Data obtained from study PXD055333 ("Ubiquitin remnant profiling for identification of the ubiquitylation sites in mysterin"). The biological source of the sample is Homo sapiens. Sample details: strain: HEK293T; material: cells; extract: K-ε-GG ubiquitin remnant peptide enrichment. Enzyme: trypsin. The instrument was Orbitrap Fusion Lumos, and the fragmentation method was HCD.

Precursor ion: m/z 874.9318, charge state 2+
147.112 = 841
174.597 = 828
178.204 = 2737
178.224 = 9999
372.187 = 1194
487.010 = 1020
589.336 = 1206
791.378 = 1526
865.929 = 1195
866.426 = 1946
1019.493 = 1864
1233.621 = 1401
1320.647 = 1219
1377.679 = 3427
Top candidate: EK[+114.0429]GSTLDLSDLEAEK - high
Modified residues: a diglycine remnant of ubiquitin on K2
Calculated mass: 1747.8476 Da
Precursor error: +0.8 ppm
Intensity explained: 48%
Cleavages seen: 6 of 14
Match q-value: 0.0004
Organism: Homo sapiens
Observed mass: 1747.849 Da
Assigned peaks: 147.112: y(1), 372.187: b(2), 791.378: y(7), 865.929: parent-H2O++, 866.426: parent-NH3++, 1019.493: y(9), 1233.621: y(11), 1320.647: y(12), 1377.679: y(13)